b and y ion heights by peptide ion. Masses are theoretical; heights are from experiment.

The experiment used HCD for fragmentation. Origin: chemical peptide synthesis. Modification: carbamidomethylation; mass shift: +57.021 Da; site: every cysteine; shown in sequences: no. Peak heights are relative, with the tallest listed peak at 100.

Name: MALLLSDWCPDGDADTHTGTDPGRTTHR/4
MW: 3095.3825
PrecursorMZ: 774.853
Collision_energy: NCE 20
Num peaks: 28
175.12 5 y1
203.08 12 b2
243.14 5 y6^3
316.17 51 b3
412.73 81 y7^2
413.23 22 y3
429.25 44 b4
542.34 27 b5
549.28 5 y10^2
629.37 6 b6
668.33 4 y12^2
669.64 38 y19^3
718.85 10 y13^2
722.98 53 y20^3
744.40 22 b7
785.01 32 y21^3
811.89 4 y15^2
823.35 30 y22^3
852.36 100 y23^3
890.05 78 y24^3
897.91 5 y17^2
927.75 17 y25^3
930.48 12 b8
965.44 10 y26^3
1003.95 76 y19^2
1083.96 13 y20^2
1090.51 7 b9
1136.98 11 b21^2

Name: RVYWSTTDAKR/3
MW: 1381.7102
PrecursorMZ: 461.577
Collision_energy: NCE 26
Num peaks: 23
175.12 13 y1
187.63 16 y3^2
245.14 10 y4^2
256.18 4 b2
295.67 34 y5^2
303.16 12 b4^2
303.21 7 y2
346.19 33 y6^2
374.25 27 y3
389.71 19 y7^2
419.24 44 b3
482.75 3 y8^2
489.28 70 y4
590.33 100 y5
605.32 47 b4
613.81 5 y10^2
691.37 58 y6
692.35 55 b5
778.41 31 y7
793.40 24 b6
894.45 3 b7
1009.47 8 b8
1080.51 2 b9

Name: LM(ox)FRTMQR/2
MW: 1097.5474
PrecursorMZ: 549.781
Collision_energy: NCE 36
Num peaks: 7
175.12 100 y1
261.13 7 b2
268.14 6 y4^2
303.18 7 y2
419.72 34 y6^2
434.22 10 y3
535.27 38 y4

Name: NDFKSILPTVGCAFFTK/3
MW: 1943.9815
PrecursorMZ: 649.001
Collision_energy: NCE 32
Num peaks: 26
147.11 12 y1
230.08 20 b2
248.16 17 y2
353.18 1 b6^2
377.15 17 b3
387.19 4 y6^2
395.23 22 y3
415.70 1 y7^2
458.25 3 b8^2
505.24 4 b4
508.77 3 b9^2
542.30 18 y4
564.28 32 y10^2
592.27 11 b5
613.33 18 y5
620.82 3 y11^2
677.37 4 y12^2
705.36 35 b6
773.37 20 y6
818.44 52 b7
830.39 100 y7
858.46 1 y15^2
929.45 44 y8
1016.54 8 b9
1030.50 19 y9
1127.56 25 y10

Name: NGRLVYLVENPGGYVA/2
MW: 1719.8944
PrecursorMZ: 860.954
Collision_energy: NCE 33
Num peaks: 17
189.12 12 y2
441.26 3 b4
458.27 4 b8^2
522.80 7 b9^2
540.33 19 b5
563.28 37 y6
579.82 5 b10^2
656.85 3 b12^2
685.36 6 b13^2
703.39 18 b6
816.47 33 b7
915.54 39 b8
1044.58 49 b9
1158.63 100 b10
1312.70 5 b12
1369.72 26 b13
1532.79 8 b14

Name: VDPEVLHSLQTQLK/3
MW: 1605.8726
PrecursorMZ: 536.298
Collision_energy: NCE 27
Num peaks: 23
147.11 1 y1
215.10 22 b2
260.20 2 y2
309.18 1 y5^2
365.73 1 y6^2
388.26 1 y3
409.24 1 y7^2
441.20 1 b4
477.77 2 y8^2
489.30 2 y4
534.31 2 y9^2
540.27 1 b5
583.85 7 y10^2
617.36 3 y5
648.37 7 y11^2
653.35 1 b6
696.90 100 y12^2
730.45 2 y6
754.41 15 y13^2
817.48 6 y7
954.54 4 y8
1067.62 2 y9
1166.69 1 y10

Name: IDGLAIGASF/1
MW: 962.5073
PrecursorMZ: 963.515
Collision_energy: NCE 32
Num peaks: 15
166.09 7 y1
229.12 2 b2
253.12 22 y2
286.14 82 b3
324.16 4 y3
381.18 3 y4
399.22 11 b4
470.26 100 b5
494.26 14 y5
565.30 3 y6
583.34 7 b6
640.37 4 b7
711.40 4 b8
798.44 3 b9
850.43 2 y9

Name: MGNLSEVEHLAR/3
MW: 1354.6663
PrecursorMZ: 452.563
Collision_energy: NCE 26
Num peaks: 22
175.12 6 y1
189.07 21 b2
246.16 11 y2
248.65 8 y4^2
303.11 21 b3
313.17 3 y5^2
359.24 14 y3
362.71 11 y6^2
416.20 3 b4
427.23 9 y7^2
470.75 66 y8^2
496.30 24 y4
503.23 1 b5
527.29 33 y9^2
584.31 23 y10^2
612.82 100 y11^2
625.34 31 y5
632.27 1 b6
724.41 24 y6
853.45 18 y7
940.48 33 y8
1053.57 3 y9

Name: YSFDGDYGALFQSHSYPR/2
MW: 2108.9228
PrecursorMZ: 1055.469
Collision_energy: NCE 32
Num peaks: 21
175.12 27 y1
251.10 21 b2
272.17 48 y2
435.24 22 y3
522.27 35 y4
659.33 29 y5
685.25 14 b6
713.35 16 y12^2
746.36 58 y6
799.37 15 y14^2
856.89 16 y15^2
874.42 55 y7
930.42 18 y16^2
1021.48 99 y8
1134.57 67 y9
1205.61 38 y10
1262.63 100 y11
1425.69 48 y12
1540.72 19 y13
1597.74 26 y14
1712.77 16 y15